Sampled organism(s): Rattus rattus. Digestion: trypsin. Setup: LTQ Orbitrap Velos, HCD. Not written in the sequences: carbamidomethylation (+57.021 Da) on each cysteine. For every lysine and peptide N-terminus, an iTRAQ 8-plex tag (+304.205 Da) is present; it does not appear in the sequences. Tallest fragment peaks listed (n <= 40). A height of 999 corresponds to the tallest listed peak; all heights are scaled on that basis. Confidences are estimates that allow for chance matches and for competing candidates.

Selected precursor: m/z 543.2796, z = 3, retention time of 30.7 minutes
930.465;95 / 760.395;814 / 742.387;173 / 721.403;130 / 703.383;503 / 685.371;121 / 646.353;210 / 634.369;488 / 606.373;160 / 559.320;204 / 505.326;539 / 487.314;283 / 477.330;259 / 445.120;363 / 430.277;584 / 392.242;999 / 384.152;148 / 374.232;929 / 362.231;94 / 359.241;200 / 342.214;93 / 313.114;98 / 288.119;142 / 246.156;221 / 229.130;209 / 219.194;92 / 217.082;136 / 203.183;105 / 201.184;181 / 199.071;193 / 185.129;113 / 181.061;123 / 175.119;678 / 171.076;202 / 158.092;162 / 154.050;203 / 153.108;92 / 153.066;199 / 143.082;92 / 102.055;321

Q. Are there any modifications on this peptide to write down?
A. Modified: yes (oxidation on M5).

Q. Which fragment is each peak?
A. 102.055 [Imm-E]; 158.092 [y1-NH3]; 175.119 [y1]; 185.129 [internal AL]; 199.071 [internal ES-H2O]; 217.082 [internal ES]; 229.130 [y2-NH3]; 246.156 [y2]; 288.119 [internal SEA]; 342.214 [y3-NH3]; 359.241 [y3]; 392.242 [b1]; 430.277 [y4]; 477.330 [a2]; 487.314 [b2-H2O]; 505.326 [b2]; 559.320 [y5]; 606.373 [a3]; 634.369 [b3]; 646.353 [y6]; 721.403 [b4]; 742.387 [y8-H2O]; 760.395 [y8]; 930.465 [y10-CH4SO]

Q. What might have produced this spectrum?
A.
- SLESM[+15.9949]GGSEALAR (confidence 99%)